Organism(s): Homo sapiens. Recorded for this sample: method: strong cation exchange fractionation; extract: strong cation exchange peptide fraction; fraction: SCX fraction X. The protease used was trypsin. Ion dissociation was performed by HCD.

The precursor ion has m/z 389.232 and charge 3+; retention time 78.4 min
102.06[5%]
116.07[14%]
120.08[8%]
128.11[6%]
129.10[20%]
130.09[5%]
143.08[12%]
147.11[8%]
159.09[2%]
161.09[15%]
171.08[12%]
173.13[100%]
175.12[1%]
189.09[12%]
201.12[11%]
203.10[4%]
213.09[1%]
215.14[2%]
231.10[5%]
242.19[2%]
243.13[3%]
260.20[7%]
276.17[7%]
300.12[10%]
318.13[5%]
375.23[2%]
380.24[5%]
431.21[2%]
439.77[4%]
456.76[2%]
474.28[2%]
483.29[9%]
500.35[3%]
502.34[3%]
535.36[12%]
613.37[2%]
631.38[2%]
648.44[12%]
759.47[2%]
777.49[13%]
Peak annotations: 102.06 = immonium E, 120.08 = immonium F, 129.10 = y(1)-H2O, 130.09 = y(1)-NH3, 147.11 = y(1), 161.09 = internal ST-CO, 171.08 = internal ST-H2O, 173.13 = a(2), 189.09 = internal ST, 201.12 = b(2), 203.10 = internal TE-CO, 213.09 = internal TE-H2O, 215.14 = internal EL-CO, 231.10 = internal TE, 242.19 = y(2)-H2O, 243.13 = internal EL, 260.20 = y(2), 276.17 = internal FK, 300.12 = internal STE-H2O, 318.13 = internal STE, 380.24 = y(6)-H2O 2+, 431.21 = internal LSTE, 439.77 = y(7) 2+, 474.28 = y(8)-H2O 2+, 483.29 = y(8) 2+, 502.34 = internal LFKI, 535.36 = y(4), 648.44 = y(5), 759.47 = y(6)-H2O, 777.49 = y(6)
ID: SLSTELFKIK
How sure: tentative
Next best: SLSTELFKLK (tentative)
The I/L forms fit the peaks equally well.
Neutral mass: 1164.674 Da